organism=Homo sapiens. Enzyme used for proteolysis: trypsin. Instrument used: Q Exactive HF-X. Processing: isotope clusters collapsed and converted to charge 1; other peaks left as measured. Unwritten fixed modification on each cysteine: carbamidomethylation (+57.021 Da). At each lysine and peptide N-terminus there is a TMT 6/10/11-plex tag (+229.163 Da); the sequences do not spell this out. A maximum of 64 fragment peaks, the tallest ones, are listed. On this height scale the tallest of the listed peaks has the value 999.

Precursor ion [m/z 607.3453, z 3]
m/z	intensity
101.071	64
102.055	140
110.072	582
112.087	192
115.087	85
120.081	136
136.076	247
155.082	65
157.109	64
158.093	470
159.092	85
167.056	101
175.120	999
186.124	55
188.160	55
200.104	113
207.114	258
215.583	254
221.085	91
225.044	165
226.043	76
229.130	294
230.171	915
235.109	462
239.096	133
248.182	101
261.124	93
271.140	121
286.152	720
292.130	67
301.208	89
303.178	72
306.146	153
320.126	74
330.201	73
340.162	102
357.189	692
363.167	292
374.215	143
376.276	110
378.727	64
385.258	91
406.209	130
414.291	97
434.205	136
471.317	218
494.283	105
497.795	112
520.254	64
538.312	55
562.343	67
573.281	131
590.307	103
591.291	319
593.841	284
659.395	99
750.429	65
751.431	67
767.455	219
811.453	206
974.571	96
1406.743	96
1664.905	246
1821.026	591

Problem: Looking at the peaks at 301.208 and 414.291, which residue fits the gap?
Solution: The distance between the peaks is 113.083, which fits the residue mass of leucine or isoleucine (L/I), 113.084.

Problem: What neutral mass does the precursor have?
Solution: The expression (m/z − 1.00728) × 3 evaluates to 1819.014 Da.

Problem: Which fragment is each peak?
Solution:
y(1) +R	175.12
y(3) +LP	385.26
y(6) +PER	767.46
y(13)	1406.74
b(1) +A	301.21
b(2) +L	414.29
b(3) +G	471.32
b(7)	811.45
y(1)-H2O	157.11
y(1)-NH3	158.09
y(6)-NH3	750.43
imm. E	102.06
imm. R-NH3	112.09
intact tag	230.17

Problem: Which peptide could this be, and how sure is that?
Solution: ALGPGGELEPERLPR
How sure: 99%
Could also be: -

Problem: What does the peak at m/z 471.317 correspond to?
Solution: The ion b(3) accounts for m/z 471.317: the first 3 residues (ALG), charge 1+.